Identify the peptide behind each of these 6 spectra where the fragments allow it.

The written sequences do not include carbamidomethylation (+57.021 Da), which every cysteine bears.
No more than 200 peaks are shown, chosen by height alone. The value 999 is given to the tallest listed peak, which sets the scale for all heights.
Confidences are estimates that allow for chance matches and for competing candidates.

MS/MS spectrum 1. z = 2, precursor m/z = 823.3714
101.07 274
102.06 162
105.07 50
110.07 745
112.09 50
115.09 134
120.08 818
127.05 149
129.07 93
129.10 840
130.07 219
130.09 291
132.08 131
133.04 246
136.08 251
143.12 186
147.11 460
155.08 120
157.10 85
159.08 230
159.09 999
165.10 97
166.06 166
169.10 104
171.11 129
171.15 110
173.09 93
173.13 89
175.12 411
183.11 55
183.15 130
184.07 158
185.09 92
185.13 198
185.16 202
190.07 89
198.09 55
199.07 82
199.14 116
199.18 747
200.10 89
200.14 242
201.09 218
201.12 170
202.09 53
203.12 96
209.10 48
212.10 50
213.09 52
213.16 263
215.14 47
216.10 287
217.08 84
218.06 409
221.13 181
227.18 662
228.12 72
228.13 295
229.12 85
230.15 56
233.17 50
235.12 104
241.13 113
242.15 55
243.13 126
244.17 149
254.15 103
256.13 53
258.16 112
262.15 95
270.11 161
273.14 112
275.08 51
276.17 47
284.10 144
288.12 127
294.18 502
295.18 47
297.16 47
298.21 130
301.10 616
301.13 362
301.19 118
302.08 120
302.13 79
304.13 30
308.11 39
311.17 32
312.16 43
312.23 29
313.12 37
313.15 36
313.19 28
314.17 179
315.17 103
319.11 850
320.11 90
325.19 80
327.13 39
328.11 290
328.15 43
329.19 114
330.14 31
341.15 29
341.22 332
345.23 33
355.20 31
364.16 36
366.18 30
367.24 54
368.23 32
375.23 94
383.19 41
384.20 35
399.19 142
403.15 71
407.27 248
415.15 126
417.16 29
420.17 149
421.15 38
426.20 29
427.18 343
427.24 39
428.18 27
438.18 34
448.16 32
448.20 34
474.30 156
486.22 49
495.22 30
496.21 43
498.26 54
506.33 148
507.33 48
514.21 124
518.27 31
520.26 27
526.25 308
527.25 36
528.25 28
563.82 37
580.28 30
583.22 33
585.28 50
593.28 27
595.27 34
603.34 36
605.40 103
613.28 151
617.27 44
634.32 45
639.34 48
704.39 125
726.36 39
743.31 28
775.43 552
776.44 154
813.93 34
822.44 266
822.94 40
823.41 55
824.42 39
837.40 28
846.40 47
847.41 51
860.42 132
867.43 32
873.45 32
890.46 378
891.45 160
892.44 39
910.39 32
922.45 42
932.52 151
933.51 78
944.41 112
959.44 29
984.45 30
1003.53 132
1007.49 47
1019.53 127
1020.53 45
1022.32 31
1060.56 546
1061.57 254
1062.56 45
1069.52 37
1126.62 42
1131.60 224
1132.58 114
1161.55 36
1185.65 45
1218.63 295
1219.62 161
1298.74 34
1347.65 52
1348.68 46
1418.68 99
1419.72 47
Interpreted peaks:
147.11,y1
294.18,y2
407.27,y3
506.33,y4
605.40,y5
932.52,y8
1019.53,y9
218.06,b2
319.11,b3
129.10,y1-18
130.09,y1-17
276.17,y2-18
301.10,b3-18
1022.32,b9-18
133.04,a1
190.07,a2
312.23,int VVI
314.17,int DVV
328.11,int PDD
415.15,int SPDD
427.18,int PDDV
526.25,int PDDVV
639.34,int PDDVVI
120.08,immonium F
295.18,y2 iso1
320.11,b3 iso1
428.18,int PDDV iso1
507.33,y4 iso1
527.25,int PDDVV iso1
Leading candidate: CGTFCSPDDVVIFK at M+1
Conf.: high
Alternatives: none close
Mods: only the fixed ones
Measured neutral mass: 1644.728 Da (M+1 peak)
Order not shown by the fragments: C1-G2, F4-C5, P7-D9

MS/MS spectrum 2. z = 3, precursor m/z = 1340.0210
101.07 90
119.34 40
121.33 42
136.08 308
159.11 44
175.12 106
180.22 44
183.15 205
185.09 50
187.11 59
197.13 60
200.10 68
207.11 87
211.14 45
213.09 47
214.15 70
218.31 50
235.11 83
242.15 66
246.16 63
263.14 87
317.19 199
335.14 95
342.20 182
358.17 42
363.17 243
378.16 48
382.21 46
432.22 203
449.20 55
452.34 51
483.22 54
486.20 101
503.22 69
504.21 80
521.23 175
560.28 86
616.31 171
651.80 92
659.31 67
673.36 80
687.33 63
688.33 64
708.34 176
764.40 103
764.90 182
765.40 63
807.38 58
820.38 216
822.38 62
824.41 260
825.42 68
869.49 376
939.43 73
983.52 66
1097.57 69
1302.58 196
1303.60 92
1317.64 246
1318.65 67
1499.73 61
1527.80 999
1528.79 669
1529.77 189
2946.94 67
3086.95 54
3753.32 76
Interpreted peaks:
175.12,y1
246.16,y2
317.19,y3
432.22,y4
560.28,y5
673.36,y6
869.49,y8
983.52,y9
1097.57,y10
1317.64,y12
1527.80,y14
764.40,y14^2
187.11,b2
358.17,b4
521.23,b5
820.38,b8
1302.58,b13
503.22,b5-18
504.21,b5-17
616.31,b6-18
687.33,b7-18
688.33,b7-17
159.11,a2
183.15,int IP-28
197.13,int PV
200.10,int AQ
207.11,int YA-28
211.14,int IP
213.09,int DP
214.15,int QI-28
235.11,int YA
242.15,int QI
263.14,int VY
335.14,int GNY
342.20,int LLD
363.17,int YAQ
378.16,int DVY
449.20,int DVYA
483.22,int PDGNV
659.31,int PIGYNN
101.07,immonium Q
136.08,immonium Y
764.90,y14^2 iso1
765.40,y14^2 iso2
1303.60,b13 iso1
1318.65,y12 iso1
Leading candidate: SVGNYIADPDGNVLLDVYAQIASIPIGYNNPVLQDAAR at M+2
Conf.: fairly high
Alternatives: none close
Mods: none
Measured neutral mass: 4017.041 Da (M+2 peak)
Order not shown by the fragments: S1-V2, G3-N4, I6-D8, P9-V13, L14-I24, P25-I26, G27-Y28, P31-V32

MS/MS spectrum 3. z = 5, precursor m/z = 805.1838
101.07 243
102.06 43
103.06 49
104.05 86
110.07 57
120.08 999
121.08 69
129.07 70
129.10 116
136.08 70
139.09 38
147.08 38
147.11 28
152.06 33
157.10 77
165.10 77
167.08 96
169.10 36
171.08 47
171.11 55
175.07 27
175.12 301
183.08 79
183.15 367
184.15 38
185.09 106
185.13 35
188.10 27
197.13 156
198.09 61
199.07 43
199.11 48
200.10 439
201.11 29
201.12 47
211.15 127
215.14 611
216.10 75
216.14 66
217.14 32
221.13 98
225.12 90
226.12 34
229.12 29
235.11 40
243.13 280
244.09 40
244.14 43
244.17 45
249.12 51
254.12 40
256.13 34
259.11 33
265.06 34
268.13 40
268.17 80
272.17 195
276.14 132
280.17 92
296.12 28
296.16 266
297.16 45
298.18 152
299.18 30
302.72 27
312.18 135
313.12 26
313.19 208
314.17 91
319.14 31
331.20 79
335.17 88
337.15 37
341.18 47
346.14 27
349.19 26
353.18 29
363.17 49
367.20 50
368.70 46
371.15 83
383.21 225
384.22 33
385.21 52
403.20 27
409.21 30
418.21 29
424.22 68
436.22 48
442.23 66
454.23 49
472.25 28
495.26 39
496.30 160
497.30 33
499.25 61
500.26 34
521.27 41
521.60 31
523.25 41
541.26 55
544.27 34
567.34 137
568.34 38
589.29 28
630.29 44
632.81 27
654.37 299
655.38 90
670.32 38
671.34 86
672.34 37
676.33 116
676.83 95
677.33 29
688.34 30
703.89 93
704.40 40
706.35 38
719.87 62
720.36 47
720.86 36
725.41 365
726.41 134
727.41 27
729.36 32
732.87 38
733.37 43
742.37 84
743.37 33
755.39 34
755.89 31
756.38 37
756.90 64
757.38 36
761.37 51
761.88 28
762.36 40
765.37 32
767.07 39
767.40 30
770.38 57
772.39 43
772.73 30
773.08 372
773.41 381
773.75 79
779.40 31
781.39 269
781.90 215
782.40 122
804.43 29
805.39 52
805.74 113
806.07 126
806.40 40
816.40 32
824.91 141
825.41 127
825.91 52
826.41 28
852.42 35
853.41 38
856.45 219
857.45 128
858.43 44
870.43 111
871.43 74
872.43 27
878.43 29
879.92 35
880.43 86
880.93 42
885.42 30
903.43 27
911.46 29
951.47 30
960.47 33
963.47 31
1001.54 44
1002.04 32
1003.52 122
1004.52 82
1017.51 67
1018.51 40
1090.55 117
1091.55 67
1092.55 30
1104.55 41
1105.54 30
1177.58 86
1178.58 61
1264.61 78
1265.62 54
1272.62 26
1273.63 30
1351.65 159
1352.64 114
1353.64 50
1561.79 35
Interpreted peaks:
175.12,y1
312.18,y2
383.21,y3
496.30,y4
567.34,y5
654.37,y6
725.41,y7
856.45,y8
1003.52,y9
1090.55,y10
1177.58,y11
589.29,y11^2
1264.61,y12
632.81,y12^2
1351.65,y13
676.33,y13^2
732.87,y14^2
1561.79,y15
781.39,y15^2
824.91,y16^2
243.13,b2
314.17,b3
442.23,b4
521.27,b10^2
772.39,y15-18^2
816.40,y16-17^2
880.43,y17-17^2
225.12,b2-18
296.16,b3-18
424.22,b4-18
102.06,a1
215.14,a2
147.08,int SS-28
157.10,int PS-28
167.08,int PS-18
171.11,int PT-28
175.07,int SS
183.15,int PI-28
185.09,int PS
185.13,int IA
188.10,int QS-28
198.09,int QS-18
199.11,int PT
200.10,int AQ
201.12,int IS
211.15,int PI
216.10,int QS
221.13,int TF-28
226.12,int QP
235.11,int FS
249.12,int TF
256.13,int PTG
265.06,int S[Phospho]P
276.14,int QF
280.17,int SPI-18
298.18,int SPI
313.19,int IAQ
363.17,int QFS
385.21,int SPIS
418.21,int AAQF
499.25,int PTGDK
101.07,immonium Q
104.05,immonium M
110.07,immonium H
120.08,immonium F
121.08,immonium F iso1
184.15,int PI-28 iso1
201.11,int AQ iso1
216.14,a2 iso1
244.14,b2 iso1
297.16,b3-18 iso1
299.18,int SPI iso1
384.22,y3 iso1
497.30,y4 iso1
500.26,int PTGDK iso1
568.34,y5 iso1
655.38,y6 iso1
676.83,y13^2 iso1
677.33,y13^2 iso2
726.41,y7 iso1
727.41,y7 iso2
733.37,y14^2 iso1
781.90,y15^2 iso1
782.40,y15^2 iso2
825.41,y16^2 iso1
825.91,y16^2 iso2
826.41,y16^2 iso3
857.45,y8 iso1
880.93,y17-17^2 iso1
1004.52,y9 iso1
1091.55,y10 iso1
1092.55,y10 iso2
1178.58,y11 iso1
1265.62,y12 iso1
1352.64,y13 iso1
1353.64,y13 iso2
Leading candidate: EIAQPTGDKTAAQFSVS[Phospho]PSTFQSPISSSSFMASALAHR at M+2
Conf.: low
Alternatives: EIAQPTGDKTAAQFS[Phospho]VSPSTFQSPISSSSFMASALAHR at M+2, very low; EIAQPTGDKT[Phospho]AAQFSVSPSTFQSPISSSSFMASALAHR at M+2, very low; EIAQPT[Phospho]GDKTAAQFSVSPSTFQSPISSSSFMASALAHR at M+2, very low
The fragments leave the site open.
Measured neutral mass: 4020.883 Da (M+2 peak)

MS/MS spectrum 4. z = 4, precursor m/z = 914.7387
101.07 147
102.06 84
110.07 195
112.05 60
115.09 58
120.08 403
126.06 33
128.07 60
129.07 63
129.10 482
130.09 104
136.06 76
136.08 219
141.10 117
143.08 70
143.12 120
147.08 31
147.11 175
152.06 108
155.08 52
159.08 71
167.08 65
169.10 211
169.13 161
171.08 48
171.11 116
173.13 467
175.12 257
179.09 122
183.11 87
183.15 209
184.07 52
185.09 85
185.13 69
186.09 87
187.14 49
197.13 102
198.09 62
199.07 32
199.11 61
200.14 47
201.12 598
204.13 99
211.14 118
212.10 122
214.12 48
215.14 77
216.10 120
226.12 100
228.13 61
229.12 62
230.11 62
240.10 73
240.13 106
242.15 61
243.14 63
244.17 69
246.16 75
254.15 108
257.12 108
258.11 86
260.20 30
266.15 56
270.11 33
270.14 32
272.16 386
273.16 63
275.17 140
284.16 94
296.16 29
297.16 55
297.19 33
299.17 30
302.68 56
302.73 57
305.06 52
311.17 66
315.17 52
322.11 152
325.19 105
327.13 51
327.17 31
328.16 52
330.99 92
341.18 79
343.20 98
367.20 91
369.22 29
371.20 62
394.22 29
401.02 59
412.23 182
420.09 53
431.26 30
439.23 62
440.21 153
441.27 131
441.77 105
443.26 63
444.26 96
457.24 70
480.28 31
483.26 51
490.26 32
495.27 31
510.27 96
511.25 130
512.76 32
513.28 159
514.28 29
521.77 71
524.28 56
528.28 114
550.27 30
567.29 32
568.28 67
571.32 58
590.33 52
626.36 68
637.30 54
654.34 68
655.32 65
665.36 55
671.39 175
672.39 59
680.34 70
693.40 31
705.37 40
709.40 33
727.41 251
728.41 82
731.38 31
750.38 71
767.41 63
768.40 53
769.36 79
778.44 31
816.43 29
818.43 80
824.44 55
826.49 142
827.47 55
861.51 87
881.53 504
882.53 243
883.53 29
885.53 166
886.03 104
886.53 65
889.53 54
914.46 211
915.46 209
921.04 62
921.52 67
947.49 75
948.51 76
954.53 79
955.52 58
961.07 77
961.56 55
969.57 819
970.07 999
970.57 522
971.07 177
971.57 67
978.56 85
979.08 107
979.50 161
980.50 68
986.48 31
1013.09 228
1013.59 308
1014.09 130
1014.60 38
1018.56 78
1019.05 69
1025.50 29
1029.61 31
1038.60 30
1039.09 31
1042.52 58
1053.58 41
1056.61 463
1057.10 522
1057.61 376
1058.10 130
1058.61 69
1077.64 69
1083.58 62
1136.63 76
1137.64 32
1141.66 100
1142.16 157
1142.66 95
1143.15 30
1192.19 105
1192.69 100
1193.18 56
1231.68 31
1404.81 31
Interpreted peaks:
175.12,y1
655.32,y5
328.16,y5^2
769.36,y7
979.50,y9
490.26,y9^2
1018.56,y19^2
201.12,b2
272.16,b3
343.20,b4
457.24,b5
528.28,b6
444.26,y4-98
637.30,y5-18
671.39,y7-98
881.53,y9-98
441.27,y9-98^2
1077.64,y11-98
885.53,y17-98^2
921.04,y18-98^2
969.57,y19-98^2
1013.09,y20-98^2
1056.61,y21-98^2
1141.66,y23-98^2
1192.19,y24-98^2
183.11,b2-18
254.15,b3-18
325.19,b4-18
439.23,b5-18
440.21,b5-17
510.27,b6-18
511.25,b6-17
567.29,b7-18
568.28,b7-17
767.41,b9-18
1042.52,b12-18
173.13,a2
244.17,a3
115.09,int AA-28
129.07,int AG
141.10,int PA-28
143.08,int AA
143.12,int GI-28
159.08,int TG
167.08,int SP-18
169.10,int PA
169.13,int PV-28
171.11,int GI
183.15,int PI-28
185.09,int SP
185.13,int LA
186.09,int AN
187.14,int LT-28
197.13,int PV
198.09,int AGS-18
199.11,int PT
211.14,int PI
212.10,int TQ-18
215.14,int LT
216.10,int AGS
226.12,int QP
228.13,int IGG
230.11,int TQ
257.12,int AAN
266.15,int PAP
327.17,int PTQ
101.07,immonium Q
273.16,b3 iso1
672.39,y7-98 iso1
768.40,b9-18 iso1
882.53,y9-98 iso1
883.53,y9-98 iso2
886.03,y17-98^2 iso1
886.53,y17-98^2 iso2
970.07,y19-98^2 iso1
970.57,y19-98^2 iso2
971.07,y19-98^2 iso3
980.50,y9 iso1
1013.59,y20-98^2 iso1
1014.09,y20-98^2 iso2
1019.05,y19^2 iso1
1057.10,y21-98^2 iso1
1057.61,y21-98^2 iso2
1058.10,y21-98^2 iso3
1142.16,y23-98^2 iso1
1142.66,y23-98^2 iso2
1143.15,y23-98^2 iso3
1192.69,y24-98^2 iso1
Leading candidate: SLAANAGSISTSLTGISSPAPIRPTQPVPIGGIS[Phospho]LSR at M+2
Conf.: low
Alternatives: SLAANAGSISTSLTGISSPAPIRPTQPVPIGGISLS[Phospho]R at M+2, low
The fragments leave the site open.
Measured neutral mass: 3654.926 Da (M+2 peak)

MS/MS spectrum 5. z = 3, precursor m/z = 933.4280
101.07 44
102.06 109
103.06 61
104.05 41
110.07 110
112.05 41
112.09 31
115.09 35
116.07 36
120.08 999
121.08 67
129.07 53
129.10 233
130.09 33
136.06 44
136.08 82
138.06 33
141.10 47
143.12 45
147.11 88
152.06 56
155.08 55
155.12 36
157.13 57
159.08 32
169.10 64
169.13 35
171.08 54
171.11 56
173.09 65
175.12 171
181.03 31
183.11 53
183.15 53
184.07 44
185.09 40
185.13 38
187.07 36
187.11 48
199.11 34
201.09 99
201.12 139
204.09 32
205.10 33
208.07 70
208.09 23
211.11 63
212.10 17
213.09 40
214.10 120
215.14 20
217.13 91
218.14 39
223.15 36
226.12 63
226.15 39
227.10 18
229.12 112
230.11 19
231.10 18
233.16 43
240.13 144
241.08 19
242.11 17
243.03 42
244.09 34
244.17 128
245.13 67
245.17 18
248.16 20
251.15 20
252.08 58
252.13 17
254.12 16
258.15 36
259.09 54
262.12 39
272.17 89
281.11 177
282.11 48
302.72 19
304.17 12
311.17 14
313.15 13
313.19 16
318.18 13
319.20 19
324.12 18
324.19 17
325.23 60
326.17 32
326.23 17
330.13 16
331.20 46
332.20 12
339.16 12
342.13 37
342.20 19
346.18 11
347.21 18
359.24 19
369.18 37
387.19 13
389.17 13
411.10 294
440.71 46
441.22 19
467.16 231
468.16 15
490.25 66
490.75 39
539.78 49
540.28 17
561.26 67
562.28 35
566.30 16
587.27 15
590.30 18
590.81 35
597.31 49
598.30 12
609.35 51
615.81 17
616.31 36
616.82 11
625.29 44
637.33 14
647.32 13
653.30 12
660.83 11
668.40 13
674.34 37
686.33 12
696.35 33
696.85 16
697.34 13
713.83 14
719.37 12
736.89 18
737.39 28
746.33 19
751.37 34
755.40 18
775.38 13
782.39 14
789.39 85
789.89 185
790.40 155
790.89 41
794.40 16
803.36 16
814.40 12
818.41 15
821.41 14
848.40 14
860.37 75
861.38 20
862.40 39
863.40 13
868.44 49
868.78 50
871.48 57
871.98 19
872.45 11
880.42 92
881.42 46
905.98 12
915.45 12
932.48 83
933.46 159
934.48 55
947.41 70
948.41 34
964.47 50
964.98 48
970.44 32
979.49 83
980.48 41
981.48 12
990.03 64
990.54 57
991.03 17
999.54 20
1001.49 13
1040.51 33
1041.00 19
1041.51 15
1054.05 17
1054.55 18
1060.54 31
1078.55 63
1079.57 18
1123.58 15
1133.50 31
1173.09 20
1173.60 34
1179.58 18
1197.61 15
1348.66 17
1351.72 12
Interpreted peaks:
147.11,y1
248.16,y2
319.20,y3
562.28,y5
339.16,y6^2
251.15,b2
566.30,b5
637.33,b6
751.37,b7
880.42,b8
440.71,b8^2
979.49,b9
490.25,b9^2
1078.55,b10
539.78,b10^2
590.30,b11^2
129.10,y1-18
130.09,y1-17
116.07,y2-17^2
746.33,y7-98
803.36,y8-98
860.37,y9-98
947.41,y10-98
1133.50,y12-98
862.40,b8-18
1060.54,b10-18
660.83,b13-17^2
223.15,a2
102.06,immonium E
110.07,immonium H
490.75,b9^2 iso1
540.28,b10^2 iso1
590.81,b11^2 iso1
861.38,y9-98 iso1
863.40,b8-18 iso1
881.42,b8 iso1
948.41,y10-98 iso1
Leading candidate: HISDIANEVVTSAEVSVSGGS[Phospho]DNEATK at M+2
Conf.: very low
Alternatives: HISDIANEVVTSAEVSVS[Phospho]GGSDNEATK at M+2, very low
The fragments leave the site open.
Measured neutral mass: 2797.262 Da (M+2 peak)

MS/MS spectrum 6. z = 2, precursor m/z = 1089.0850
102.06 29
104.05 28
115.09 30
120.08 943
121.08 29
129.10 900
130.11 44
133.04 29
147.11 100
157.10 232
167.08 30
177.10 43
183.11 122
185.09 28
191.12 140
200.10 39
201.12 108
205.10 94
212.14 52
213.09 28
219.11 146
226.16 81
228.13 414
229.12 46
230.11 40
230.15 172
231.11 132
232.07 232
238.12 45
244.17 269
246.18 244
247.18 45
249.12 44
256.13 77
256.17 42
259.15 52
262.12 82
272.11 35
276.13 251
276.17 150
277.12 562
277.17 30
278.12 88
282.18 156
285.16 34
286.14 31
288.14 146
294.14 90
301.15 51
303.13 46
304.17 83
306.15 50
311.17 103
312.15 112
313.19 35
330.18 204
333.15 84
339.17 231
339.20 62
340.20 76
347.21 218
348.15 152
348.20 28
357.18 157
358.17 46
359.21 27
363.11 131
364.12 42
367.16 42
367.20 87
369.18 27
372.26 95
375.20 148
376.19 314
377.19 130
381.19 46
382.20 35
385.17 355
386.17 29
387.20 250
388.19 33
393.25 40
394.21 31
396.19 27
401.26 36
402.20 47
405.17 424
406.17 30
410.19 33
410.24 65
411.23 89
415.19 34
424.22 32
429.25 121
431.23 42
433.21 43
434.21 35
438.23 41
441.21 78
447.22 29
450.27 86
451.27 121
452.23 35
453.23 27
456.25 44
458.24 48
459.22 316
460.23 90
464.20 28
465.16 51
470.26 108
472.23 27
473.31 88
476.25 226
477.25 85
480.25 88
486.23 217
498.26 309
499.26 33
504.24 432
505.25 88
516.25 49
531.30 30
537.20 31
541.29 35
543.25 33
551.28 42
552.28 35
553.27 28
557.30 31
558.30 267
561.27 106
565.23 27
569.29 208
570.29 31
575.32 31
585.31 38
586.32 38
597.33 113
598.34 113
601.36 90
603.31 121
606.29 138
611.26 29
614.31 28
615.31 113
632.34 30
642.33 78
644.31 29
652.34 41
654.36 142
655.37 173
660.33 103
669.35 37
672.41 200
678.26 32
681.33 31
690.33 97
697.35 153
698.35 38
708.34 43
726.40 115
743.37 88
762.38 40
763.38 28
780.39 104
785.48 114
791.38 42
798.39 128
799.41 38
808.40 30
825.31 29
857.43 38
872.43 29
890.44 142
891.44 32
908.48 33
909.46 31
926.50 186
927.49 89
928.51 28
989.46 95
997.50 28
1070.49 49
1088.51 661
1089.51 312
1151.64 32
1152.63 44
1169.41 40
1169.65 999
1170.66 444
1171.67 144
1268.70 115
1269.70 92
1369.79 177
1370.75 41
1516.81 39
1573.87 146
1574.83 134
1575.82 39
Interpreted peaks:
147.11,y1
244.17,y2
372.26,y3
473.31,y4
601.36,y5
672.41,y6
785.48,y7
1169.65,y11
1268.70,y12
1369.79,y13
1516.81,y14
1573.87,y15
157.10,b2
228.13,b3
375.20,b4
504.24,b5
603.31,b6
660.33,b7
226.16,y2-18
655.37,y6-17
1151.64,y11-18
1152.63,y11-17
486.23,b5-18
585.31,b6-18
642.33,b7-18
890.44,b9-18
129.10,a2
347.21,a4
476.25,a5
575.32,a6
632.34,a7
238.12,int PSA-18
256.13,int PSA
276.13,int GAF
286.14,int EVG
288.14,int GFT-18
301.15,int AQT
304.17,int VGF
306.15,int GFT
313.19,int IAQ
348.15,int AFE
358.17,int FEV-18
376.19,int FEV
385.17,int PSAE
405.17,int GAFE
429.25,int AQTK
433.21,int FEVG
447.22,int AFEV
498.26,int PSAEI
569.29,int PSAEIA
102.06,immonium E
120.08,immonium F
121.08,immonium F iso1
130.11,a2 iso1
386.17,int PSAE iso1
406.17,int GAFE iso1
477.25,a5 iso1
499.26,int PSAEI iso1
505.25,b5 iso1
570.29,int PSAEIA iso1
891.44,b9-18 iso1
1170.66,y11 iso1
1171.67,y11 iso2
1269.70,y12 iso1
Leading candidate: VGAFEVGFTVPSAEIAQTKPK at M+1
Conf.: high
Alternatives: none close
Mods: none
Measured neutral mass: 2176.155 Da (M+1 peak)
Order not shown by the fragments: V1-G2, P11-E14

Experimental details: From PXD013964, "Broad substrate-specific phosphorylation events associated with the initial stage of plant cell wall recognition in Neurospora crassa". organism=Neurospora crassa. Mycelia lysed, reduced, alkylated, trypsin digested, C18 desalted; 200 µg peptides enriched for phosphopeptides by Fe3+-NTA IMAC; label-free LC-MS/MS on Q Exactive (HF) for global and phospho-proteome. The peptides result from digestion with trypsin.